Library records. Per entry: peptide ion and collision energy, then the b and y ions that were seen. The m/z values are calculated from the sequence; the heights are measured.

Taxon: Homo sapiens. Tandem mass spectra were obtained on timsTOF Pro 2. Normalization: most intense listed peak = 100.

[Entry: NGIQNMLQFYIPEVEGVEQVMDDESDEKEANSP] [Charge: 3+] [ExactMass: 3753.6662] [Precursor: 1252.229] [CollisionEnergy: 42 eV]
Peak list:
517.225 Th / 100 y5,
1217.016 Th / 76 y22^2,
911.868 Th / 74 y16^2,
899.440 Th / 72 b8,
1273.558 Th / 72 y23^2,
783.317 Th / 67 y14^2,
1492.653 Th / 59 y26^2,
976.422 Th / 58 y9,
1355.090 Th / 58 y24^2,
1220.491 Th / 54 y11,
1046.509 Th / 51 b9,
1322.656 Th / 49 b11,
645.320 Th / 39 y6,
1054.434 Th / 39 y19^2,
1335.518 Th / 38 y12,
1209.572 Th / 12 b10

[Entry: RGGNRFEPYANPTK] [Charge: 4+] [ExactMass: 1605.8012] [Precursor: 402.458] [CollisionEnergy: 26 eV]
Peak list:
539.265 Th / 100 b9^2,
345.213 Th / 83 y3,
457.733 Th / 69 b8^2,
409.207 Th / 65 b7^2,
395.708 Th / 62 y7^2,
271.151 Th / 58 b3,
574.783 Th / 53 b10^2,
914.459 Th / 47 b8,
344.686 Th / 44 b6^2,
693.357 Th / 38 y6,
631.805 Th / 36 b11^2,
459.256 Th / 35 y4,
214.130 Th / 29 b2,
688.364 Th / 27 b6,
541.295 Th / 23 b5,
385.194 Th / 23 b4,
248.160 Th / 19 y2,
1077.522 Th / 19 b9,
530.293 Th / 17 y5

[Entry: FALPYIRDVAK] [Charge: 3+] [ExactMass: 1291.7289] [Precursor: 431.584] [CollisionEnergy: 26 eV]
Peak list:
432.245 Th / 100 y4,
481.277 Th / 71 y8^2,
701.430 Th / 58 y6,
961.547 Th / 57 y8,
864.494 Th / 56 y7,
588.346 Th / 51 y5

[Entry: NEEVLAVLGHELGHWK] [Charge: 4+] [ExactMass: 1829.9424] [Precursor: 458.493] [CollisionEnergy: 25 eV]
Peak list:
538.785 Th / 100 y9^2,
963.480 Th / 98 y8,
472.204 Th / 88 b4,
755.393 Th / 87 b7,
769.399 Th / 54 y6,
640.357 Th / 27 y5

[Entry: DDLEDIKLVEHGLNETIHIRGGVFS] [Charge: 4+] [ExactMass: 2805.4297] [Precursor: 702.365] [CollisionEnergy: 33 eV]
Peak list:
253.118 Th / 100 y2,
750.402 Th / 93 y14^2,
436.741 Th / 65 y8^2,
735.415 Th / 62 y7,
796.402 Th / 60 b14^2,
588.215 Th / 48 b5,
872.474 Th / 46 y8

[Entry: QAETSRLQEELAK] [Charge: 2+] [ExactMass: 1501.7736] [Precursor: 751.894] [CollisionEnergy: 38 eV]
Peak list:
329.146 Th / 100 b3,
331.234 Th / 75 y3,
1043.512 Th / 66 b9,
460.277 Th / 60 y4,
914.469 Th / 58 b8,
786.410 Th / 53 b7,
1172.554 Th / 34 b10,
830.462 Th / 33 y7

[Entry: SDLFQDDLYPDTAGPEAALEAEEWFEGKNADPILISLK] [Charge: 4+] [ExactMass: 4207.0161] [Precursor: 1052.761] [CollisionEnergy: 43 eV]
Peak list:
316.150 Th / 100 b3,
995.020 Th / 72 y17^2,
1151.602 Th / 67 y20^2,
1335.687 Th / 67 y24^2,
1364.197 Th / 62 y25^2,
1097.479 Th / 61 b9,
1410.606 Th / 54 b12,
699.404 Th / 54 y13^2,
934.415 Th / 54 b8,
898.561 Th / 52 y8,
634.882 Th / 51 y12^2,
1030.539 Th / 51 y18^2,
1095.060 Th / 49 y19^2,
783.534 Th / 48 y7,
1187.120 Th / 42 y21^2,
1556.280 Th / 40 y29^2,
821.331 Th / 38 b7,
591.277 Th / 38 b5,
1481.643 Th / 38 b13,
865.977 Th / 31 y15^2,
1538.665 Th / 30 b14,
1222.639 Th / 26 y22^2,
1450.240 Th / 22 y27^2,
706.304 Th / 11 b6